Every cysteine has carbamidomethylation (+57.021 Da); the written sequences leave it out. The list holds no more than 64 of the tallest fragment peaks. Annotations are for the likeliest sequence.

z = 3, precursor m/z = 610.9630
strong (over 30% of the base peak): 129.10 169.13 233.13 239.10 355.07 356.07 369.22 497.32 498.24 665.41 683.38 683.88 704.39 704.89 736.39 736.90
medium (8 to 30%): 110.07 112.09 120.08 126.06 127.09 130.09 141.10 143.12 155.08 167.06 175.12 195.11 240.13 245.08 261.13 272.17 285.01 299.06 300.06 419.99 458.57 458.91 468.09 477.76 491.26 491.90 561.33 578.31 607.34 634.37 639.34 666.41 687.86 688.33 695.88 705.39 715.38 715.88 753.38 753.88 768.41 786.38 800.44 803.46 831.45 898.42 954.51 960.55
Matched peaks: none made
Interpretation: no peptide assigned

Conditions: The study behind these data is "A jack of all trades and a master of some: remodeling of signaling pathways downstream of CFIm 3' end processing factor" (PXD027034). Sample: Homo sapiens. Experimental condition: material: cultured cells (cell line). Acquisition was done on Q Exactive HF. Fragment tolerance: 0.5 m/z.